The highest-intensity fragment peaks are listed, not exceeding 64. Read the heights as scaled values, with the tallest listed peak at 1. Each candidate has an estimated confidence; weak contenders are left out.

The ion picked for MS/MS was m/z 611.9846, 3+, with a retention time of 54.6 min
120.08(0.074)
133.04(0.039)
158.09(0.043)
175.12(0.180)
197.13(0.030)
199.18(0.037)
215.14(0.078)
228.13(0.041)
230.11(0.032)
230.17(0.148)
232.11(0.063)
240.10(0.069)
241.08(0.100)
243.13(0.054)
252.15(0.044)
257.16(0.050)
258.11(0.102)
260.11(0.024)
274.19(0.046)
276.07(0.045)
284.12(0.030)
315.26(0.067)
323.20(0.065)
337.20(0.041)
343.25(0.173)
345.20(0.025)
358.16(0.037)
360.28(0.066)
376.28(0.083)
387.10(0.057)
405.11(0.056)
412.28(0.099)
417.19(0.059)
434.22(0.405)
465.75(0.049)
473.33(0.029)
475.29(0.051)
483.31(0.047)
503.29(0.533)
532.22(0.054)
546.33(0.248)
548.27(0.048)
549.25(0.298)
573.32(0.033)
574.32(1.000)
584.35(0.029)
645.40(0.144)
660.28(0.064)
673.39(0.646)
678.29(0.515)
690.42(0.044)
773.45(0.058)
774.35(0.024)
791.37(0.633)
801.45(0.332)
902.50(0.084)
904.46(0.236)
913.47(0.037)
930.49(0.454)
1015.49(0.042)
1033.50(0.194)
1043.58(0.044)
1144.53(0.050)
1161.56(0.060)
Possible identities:
1. [TMT6plex]-IC[Carbamidomethyl]AVQEIIEDC[Carbamidomethyl]VR: 99%
Formula: C74[13C]4H133N20[15N]O25S2 | Monoisotopic mass: 1832.9327 Da | Mass error: -0.4 ppm | Bonds covered: 12 of 12 | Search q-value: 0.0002 | From protein: BAG family molecular chaperone regulator 5 (Bag5, Q5QJC9) | Organism: Rattus norvegicus
Assignments: C(cam) immonium (133.04); y1-17 (158.09); y1 (175.12); internal EI-28 (215.14); internal VQ (228.13); internal QE-28 (230.11); tag ion (230.17); internal C[Carbamidomethyl]V-28 (232.11); internal QE-18 (240.10); internal EI (243.13); y2-17 (257.16); internal QE (258.11); internal C[Carbamidomethyl]V (260.11); y2 (274.19); internal DC[Carbamidomethyl] (276.07); a1 (315.26); b1 (343.25); internal IED (358.16); internal EDC[Carbamidomethyl]-18 (387.10); internal EDC[Carbamidomethyl] (405.11); y3-17 (417.19); y3 (434.22); a2 (475.29); b2 (503.29); y4-17 (532.22); a3 (546.33); y4 (549.25); b3 (574.32); a4 (645.40); y5-18 (660.28); b4 (673.39); y5 (678.29); a5 (773.45); y6-17 (774.35); y6 (791.37); b5 (801.45); a6 (902.50); y7 (904.46); b6-17 (913.47); b6 (930.49); y8-18 (1015.49); y8 (1033.50); b7 (1043.58); y9-17 (1144.53); y9 (1161.56)

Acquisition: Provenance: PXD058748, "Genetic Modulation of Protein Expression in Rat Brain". Sample species: Rattus norvegicus. Digestion: trypsin. Setup: Orbitrap Fusion, HCD.